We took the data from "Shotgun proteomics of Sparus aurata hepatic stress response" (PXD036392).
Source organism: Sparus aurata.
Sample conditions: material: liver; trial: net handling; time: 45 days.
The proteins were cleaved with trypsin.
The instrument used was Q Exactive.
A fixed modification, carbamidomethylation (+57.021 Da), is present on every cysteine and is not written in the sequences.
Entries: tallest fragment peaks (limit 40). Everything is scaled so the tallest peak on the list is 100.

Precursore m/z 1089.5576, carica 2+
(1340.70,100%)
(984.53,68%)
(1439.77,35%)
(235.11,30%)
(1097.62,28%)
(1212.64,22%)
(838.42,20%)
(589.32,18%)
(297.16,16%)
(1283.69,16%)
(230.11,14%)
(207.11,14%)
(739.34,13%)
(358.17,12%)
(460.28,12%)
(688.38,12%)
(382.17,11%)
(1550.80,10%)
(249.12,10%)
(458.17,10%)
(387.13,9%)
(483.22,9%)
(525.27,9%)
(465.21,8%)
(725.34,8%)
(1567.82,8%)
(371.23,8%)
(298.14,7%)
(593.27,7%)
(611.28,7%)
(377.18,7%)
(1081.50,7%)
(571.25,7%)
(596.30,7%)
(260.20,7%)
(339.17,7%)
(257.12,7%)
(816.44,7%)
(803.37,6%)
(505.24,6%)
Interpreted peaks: 260.20 = y(2); 460.28 = y(4); 589.32 = y(5); 688.38 = y(6); 816.44 = y(7); 984.53 = y(9); 1097.62 = y(10); 1212.64 = y(11); 1283.69 = y(12); 1340.70 = y(13); 1439.77 = y(14); 1567.82 = y(15); 235.11 = b(2); 382.17 = b(3); 483.22 = b(4); 611.28 = b(5); 739.34 = b(6); 1081.50 = b(10); 371.23 = y(3)-H2O; 1550.80 = y(15)-NH3; 465.21 = b(4)-H2O; 593.27 = b(5)-H2O; 207.11 = a(2); 230.11 = internal TQ; 249.12 = internal FT; 257.12 = internal QQ; 297.16 = internal PAQ; 358.17 = internal TQQ; 377.18 = internal FTQ; 505.24 = internal FTQQ; 525.27 = internal PAQVE; 596.30 = internal PAQVEA
Possible identities:
1) AYFTQQVGADLPAQVEAELK [0.99]
PTMs: none | Mass error: +0.1 ppm | Bonds covered: 15 of 19 | Measured neutral mass: 2177.101 Da | Order not fixed by the main ion series: A1-Y2, P12-A13, A17-E18, L19-K20